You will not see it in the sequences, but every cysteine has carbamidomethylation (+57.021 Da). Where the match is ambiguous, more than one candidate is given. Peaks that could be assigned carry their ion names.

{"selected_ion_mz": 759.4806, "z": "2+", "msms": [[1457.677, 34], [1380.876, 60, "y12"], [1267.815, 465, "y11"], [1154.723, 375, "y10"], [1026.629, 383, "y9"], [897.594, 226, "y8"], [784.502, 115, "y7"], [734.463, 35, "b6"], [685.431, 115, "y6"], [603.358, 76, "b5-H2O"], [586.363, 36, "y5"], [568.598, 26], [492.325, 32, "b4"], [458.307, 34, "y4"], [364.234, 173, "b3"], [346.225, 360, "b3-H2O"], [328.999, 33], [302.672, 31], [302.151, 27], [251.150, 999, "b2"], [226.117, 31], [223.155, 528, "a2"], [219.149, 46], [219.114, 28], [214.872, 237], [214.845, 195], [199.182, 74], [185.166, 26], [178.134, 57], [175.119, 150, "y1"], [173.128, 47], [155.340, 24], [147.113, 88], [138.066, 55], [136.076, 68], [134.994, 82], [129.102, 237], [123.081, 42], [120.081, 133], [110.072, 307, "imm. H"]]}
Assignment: HLLKELVVQGLLR
Probability: 0.99
Modifications: none
Molecular formula: C70H124N20O17
Calculated mass: 1516.9453 Da
Precursor mass error: +0.9 ppm
Matched intensity: 73%
Taxon: Brachypodium distachyon
Observed mass: 1516.947 Da
Order not fixed by the main ion series: G10-L12

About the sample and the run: Derived from Brachypodium distachyon. The sample: material: leaf; health: healthy; extract: co-immunoprecipitation eluate, in-gel trypsin digest. The digesting enzyme was trypsin. Instrument used: Q Exactive HF. Fragment m/z values are singly charged equivalents where a charge could be assigned, and as recorded otherwise.